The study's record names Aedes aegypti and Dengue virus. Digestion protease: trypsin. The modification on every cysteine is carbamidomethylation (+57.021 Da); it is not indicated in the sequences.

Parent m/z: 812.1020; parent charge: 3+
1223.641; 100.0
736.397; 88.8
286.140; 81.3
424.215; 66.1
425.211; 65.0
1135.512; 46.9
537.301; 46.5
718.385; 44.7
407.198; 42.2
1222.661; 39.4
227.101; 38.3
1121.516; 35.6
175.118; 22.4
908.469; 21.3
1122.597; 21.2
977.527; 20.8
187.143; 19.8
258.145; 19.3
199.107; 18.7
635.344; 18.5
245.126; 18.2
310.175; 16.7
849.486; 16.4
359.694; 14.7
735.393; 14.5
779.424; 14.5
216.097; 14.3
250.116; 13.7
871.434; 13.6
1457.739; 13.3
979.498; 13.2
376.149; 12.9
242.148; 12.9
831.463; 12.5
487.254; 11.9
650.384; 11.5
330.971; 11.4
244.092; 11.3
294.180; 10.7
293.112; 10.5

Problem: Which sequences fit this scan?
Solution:
#1 HSTVPLTLQSFTTLEELINYK | 99%

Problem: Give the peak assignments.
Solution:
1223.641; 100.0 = y10
736.397; 88.8 = b7
286.140; 81.3 = ?
424.215; 66.1 = y3
425.211; 65.0 = b4
1135.512; 46.9 = ?
537.301; 46.5 = y4
718.385; 44.7 = b7-H2O
407.198; 42.2 = b4-H2O
1222.661; 39.4 = ?
227.101; 38.3 = ?
1121.516; 35.6 = ?
175.118; 22.4 = ?
908.469; 21.3 = y7
1122.597; 21.2 = y9
977.527; 20.8 = b9
187.143; 19.8 = ?
258.145; 19.3 = ?
199.107; 18.7 = ?
635.344; 18.5 = b6
245.126; 18.2 = ?
310.175; 16.7 = y2
849.486; 16.4 = b8
359.694; 14.7 = b7-H2O++
735.393; 14.5 = ?
779.424; 14.5 = y6
216.097; 14.3 = internal QS
250.116; 13.7 = ?
871.434; 13.6 = ?
1457.739; 13.3 = y12
979.498; 13.2 = ?
376.149; 12.9 = ?
242.148; 12.9 = internal LQ
831.463; 12.5 = b8-H2O
487.254; 11.9 = ?
650.384; 11.5 = y5
330.971; 11.4 = ?
244.092; 11.3 = ?
294.180; 10.7 = ?
293.112; 10.5 = ?

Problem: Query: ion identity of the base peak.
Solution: m/z 1223.641 = y10; the last 10 residues (TTLEELINYK), charge 1+.

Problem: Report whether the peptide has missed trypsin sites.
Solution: No missed sites.

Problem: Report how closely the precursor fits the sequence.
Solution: Error +2.1 ppm vs. calculated m/z 812.1003.

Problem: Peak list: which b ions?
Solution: b4, b6, b7, b8 and b9.